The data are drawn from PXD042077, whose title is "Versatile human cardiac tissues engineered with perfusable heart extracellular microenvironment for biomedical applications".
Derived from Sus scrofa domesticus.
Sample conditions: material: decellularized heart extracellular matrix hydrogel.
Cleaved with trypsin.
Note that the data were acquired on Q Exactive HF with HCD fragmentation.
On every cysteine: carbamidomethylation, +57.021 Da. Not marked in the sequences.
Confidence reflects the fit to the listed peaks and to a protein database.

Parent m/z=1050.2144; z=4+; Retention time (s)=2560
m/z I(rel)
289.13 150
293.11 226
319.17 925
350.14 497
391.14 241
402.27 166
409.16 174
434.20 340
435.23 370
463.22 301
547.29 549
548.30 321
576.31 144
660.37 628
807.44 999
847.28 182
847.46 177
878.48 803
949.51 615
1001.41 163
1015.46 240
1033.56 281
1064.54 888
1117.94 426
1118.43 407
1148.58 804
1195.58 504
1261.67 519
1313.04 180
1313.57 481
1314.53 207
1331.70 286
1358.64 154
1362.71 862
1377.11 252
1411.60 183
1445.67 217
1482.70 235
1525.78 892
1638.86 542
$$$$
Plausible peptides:
1) CTFCYDVCKPDASCDQARPPPVQSYMDAAFLLDGSR: fairly high
Mods: only the fixed ones | Chemical formula: C178H269N49O59S5 | Precursor mass error: +3.0 ppm | Share of listed intensity explained: 50% | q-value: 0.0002 | Observed mass: 4196.828 Da | Order not shown by the fragments: C1-F3, C4-D6, V7-K9, P10-R18, P19-Q23, G34-R36
Annotation: int CK (289.13) | y3 (319.17) | b3-H2O (391.14) | b3 (409.16) | y4 (434.20) | y5 (547.29) | y6 (660.37) | y7 (807.44) | b6 (847.28) | y8 (878.48) | y9 (949.51) | y10 (1064.54) | b18++ (1117.94) | y11 (1195.58) | y12 (1358.64) | b24-H2O++ (1411.60) | y13 (1445.67) | y27++ (1482.70)